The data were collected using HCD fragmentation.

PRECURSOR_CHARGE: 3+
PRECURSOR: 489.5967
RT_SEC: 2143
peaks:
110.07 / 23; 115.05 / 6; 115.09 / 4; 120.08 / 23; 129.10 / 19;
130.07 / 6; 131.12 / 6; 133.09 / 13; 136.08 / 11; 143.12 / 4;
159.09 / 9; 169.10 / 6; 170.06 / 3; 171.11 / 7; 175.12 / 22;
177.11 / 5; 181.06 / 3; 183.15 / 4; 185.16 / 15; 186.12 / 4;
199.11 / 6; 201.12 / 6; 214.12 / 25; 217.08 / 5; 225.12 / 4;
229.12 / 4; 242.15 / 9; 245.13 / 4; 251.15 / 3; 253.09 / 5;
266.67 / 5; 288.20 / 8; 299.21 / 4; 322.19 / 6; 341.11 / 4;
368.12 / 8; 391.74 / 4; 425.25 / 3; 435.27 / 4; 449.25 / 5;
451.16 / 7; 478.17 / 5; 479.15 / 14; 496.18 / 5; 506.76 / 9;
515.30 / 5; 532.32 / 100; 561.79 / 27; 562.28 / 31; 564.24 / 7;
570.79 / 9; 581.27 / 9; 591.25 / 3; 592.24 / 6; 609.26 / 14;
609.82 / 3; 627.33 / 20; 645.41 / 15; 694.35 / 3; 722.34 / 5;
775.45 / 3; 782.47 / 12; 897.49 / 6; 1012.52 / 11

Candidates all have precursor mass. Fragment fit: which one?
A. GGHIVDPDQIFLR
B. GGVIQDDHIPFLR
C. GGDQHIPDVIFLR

Answer B: GGVIQDDHIPFLR.

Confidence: 99%
Explained peaks: 110.07 (immonium H); 115.05 (b2); 120.08 (immonium F); 175.12 (y1); 186.12 (a3); 214.12 (b3); 242.15 (int(IQ)); 245.13 (int(PF)); 251.15 (int(HI)); 253.09 (int(DH)); 266.67 (y4²⁺); 288.20 (y2); 368.12 (int(DDH)); 391.74 (y6²⁺); 435.27 (y3); 449.25 (y7²⁺); 496.18 (int(QDDH)); 506.76 (y8²⁺); 515.30 (y4-NH3); 532.32 (y4); 561.79 (y9-H2O²⁺); 562.28 (y9-NH3²⁺); 570.79 (y9²⁺); 627.33 (y10²⁺); 645.41 (y5); 782.47 (y6); 897.49 (y7); 1012.52 (y8)